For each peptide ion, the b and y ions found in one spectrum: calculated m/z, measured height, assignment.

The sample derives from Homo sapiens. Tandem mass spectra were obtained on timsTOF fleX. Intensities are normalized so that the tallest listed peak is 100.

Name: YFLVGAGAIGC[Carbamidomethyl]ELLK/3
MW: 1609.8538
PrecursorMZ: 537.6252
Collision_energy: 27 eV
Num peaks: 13
311.139 33 b2
424.223 56 b3
502.324 48 y4
523.292 26 b4
580.313 39 b5
651.350 30 b6
662.354 32 y5
708.372 100 b7
719.376 46 y6
779.409 38 b8
832.460 41 y7
960.518 29 y9
1031.555 40 y10

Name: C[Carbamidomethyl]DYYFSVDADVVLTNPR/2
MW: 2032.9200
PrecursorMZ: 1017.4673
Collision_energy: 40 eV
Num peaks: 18
439.128 51 b3
487.262 53 y4
600.346 69 y5
602.192 51 b4
699.415 79 y6
749.260 38 b5
798.483 100 y7
836.292 59 b6
913.510 47 y8
935.360 37 b7
984.547 25 y9
1050.387 11 b8
1099.574 51 y10
1121.424 77 b9
1236.451 27 b10
1285.675 25 y12
1434.588 49 b12
1648.720 31 b14

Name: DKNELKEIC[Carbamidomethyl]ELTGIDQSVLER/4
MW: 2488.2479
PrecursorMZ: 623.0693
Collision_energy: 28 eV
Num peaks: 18
304.162 52 y2
358.172 60 b3
417.246 67 y3
516.314 76 y4
600.299 70 b5
603.346 43 y5
630.300 64 b10^2+
686.842 73 b11^2+
728.394 74 b6
731.405 75 y6
737.366 100 b12^2+
765.877 98 b13^2+
822.419 85 b14^2+
846.432 28 y7
879.933 83 b15^2+
943.962 78 b16^2+
1016.537 40 y9
1117.585 23 y10

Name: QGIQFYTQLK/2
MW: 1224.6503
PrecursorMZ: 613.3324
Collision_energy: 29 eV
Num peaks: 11
299.171 54 b3
388.255 53 y3
427.230 46 b4
489.303 100 y4
652.366 53 y5
799.435 79 y6
838.409 45 b7
927.493 38 y7
966.468 33 b8
1040.578 69 y8
1097.599 41 y9

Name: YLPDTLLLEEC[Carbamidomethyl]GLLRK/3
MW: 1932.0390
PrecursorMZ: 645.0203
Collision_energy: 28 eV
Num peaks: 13
529.382 23 y4
586.404 24 y5
615.847 40 y10^2+
672.389 58 y11^2+
722.913 33 y12^2+
746.434 37 y6
780.427 25 y13^2+
828.953 100 y14^2+
875.477 24 y7
885.495 24 y15^2+
1004.519 9 y8
1117.603 16 y9
1230.688 20 y10

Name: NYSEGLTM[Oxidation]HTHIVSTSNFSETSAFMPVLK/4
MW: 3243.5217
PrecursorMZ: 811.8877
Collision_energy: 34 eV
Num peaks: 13
260.197 54 y2
456.318 39 y4
551.210 47 b5
587.359 74 y5
734.427 20 y6
805.464 54 y7
892.496 65 y8
944.928 100 b17^2+
993.544 95 y9
1018.463 44 b18^2+
1061.979 88 b19^2+
1122.586 33 y10
1126.500 52 b20^2+

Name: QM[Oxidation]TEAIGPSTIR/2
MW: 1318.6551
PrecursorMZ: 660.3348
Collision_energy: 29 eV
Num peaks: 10
377.149 31 b3
476.283 33 y4
506.192 33 b4
573.336 40 y5
630.357 37 y6
690.313 20 b6
743.441 100 y7
814.478 20 y8
943.521 4 y9
1044.568 19 y10

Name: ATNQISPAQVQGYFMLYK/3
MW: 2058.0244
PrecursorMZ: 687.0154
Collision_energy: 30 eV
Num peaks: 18
415.194 45 b4
423.260 47 y3
525.260 40 y8^2+
528.278 60 b5
554.301 63 y4
615.310 92 b6
638.823 79 y10^2+
701.369 46 y5
722.868 61 y12^2+
766.384 100 y13^2+
783.400 40 b8
822.926 57 y14^2+
864.432 64 y6
911.458 33 b9
921.454 30 y7
1010.527 21 b10
1049.512 22 y8
1148.581 10 y9

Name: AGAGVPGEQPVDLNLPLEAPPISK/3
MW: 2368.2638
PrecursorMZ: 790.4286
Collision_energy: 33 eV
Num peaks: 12
356.193 100 b5
476.279 43 y9^2+
612.372 81 y6
639.310 91 b8
741.414 59 y7
767.368 59 b9
951.551 36 y9
963.489 59 b11
1078.516 35 b12
1178.678 14 y11
1305.643 14 b14
1418.727 11 b15

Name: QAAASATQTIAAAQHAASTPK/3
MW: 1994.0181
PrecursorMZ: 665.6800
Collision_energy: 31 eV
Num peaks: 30
244.166 46 y2
271.140 50 b3
342.177 52 b4
345.213 43 y3
429.209 22 b5
455.741 44 y9^2+
491.259 36 y10^2+
503.282 33 y5
526.778 51 y11^2+
574.320 52 y6
583.320 19 y12^2+
601.294 36 b7
633.844 33 y13^2+
697.873 56 y14^2+
711.360 14 b15^2+
711.378 71 y7
729.353 36 b8
748.397 86 y15^2+
782.397 46 b17^2+
783.915 100 y16^2+
827.431 34 y17^2+
830.400 31 b9
839.437 31 y8
862.950 28 y18^2+
898.469 94 y19^2+
910.474 57 y9
933.987 69 y20^2+
981.511 40 y10
1052.548 41 y11
1165.632 41 y12